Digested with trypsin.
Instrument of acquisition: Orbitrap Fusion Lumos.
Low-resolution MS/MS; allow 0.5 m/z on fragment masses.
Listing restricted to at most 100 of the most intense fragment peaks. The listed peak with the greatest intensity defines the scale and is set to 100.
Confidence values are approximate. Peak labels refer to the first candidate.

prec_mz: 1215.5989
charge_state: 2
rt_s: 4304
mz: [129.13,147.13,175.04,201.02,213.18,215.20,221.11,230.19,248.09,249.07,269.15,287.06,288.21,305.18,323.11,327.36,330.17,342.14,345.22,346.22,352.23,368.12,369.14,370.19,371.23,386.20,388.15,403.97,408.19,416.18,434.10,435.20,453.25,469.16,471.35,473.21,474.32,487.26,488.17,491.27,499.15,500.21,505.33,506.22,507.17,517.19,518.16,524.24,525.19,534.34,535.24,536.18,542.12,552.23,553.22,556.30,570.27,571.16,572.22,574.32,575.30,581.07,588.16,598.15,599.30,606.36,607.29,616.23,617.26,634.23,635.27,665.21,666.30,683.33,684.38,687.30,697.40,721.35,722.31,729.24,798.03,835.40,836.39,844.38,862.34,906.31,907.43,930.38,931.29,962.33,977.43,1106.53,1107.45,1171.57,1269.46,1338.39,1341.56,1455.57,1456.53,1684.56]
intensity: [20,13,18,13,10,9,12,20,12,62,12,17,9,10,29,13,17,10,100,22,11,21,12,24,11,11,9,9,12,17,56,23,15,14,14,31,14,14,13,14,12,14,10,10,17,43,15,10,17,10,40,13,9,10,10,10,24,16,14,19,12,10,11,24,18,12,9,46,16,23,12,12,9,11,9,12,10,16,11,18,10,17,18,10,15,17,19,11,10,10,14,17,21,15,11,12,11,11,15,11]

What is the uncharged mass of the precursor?
2429.183 Da = 2 × (m/z − 1.00728).

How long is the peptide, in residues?
Number of residues: 22.

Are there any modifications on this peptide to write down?
Yes, record oxidation on M1.

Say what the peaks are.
[(147.13, "y1 +K"), (248.09, "y2 +T"), (345.22, "y3 +P"), (473.21, "y4 +K"), (574.32, "y5 +T"), (721.35, "y6 +F"), (835.40, "y7 +N"), (977.43, "y9 +AA"), (1106.53, "y10 +E"), (1455.57, "y13 +DAY"), (249.07, "b2 +M[Oxidation]T"), (434.10, "b4 +GQ"), (535.24, "b5 +T"), (634.23, "b6 +V"), (862.34, "b8 +LD"), (129.13, "y1-H2O"), (556.30, "y5-H2O"), (416.18, "b4-H2O"), (517.19, "b5-H2O"), (616.23, "b6-H2O"), (729.24, "b7-H2O"), (844.38, "b8-H2O"), (221.11, "a2"), (507.17, "a5"), (606.36, "a6"), (435.20, "b4 13C"), (536.18, "b5 13C"), (635.27, "b6 13C")]

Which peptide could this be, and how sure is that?
* M[Oxidation]TGQTVLDIDAYEAANFTKPTK - 99%

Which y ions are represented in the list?
y1, y2, y3, y4, y5, y6, y7, y9, y10 and y13.

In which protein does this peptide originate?
Uncharacterized protein (SPN3US_0065, G5DEF8), residues 9 to 30.

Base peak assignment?
For m/z 345.22, the assignment is y3: the last 3 residues (PTK), charge 1+.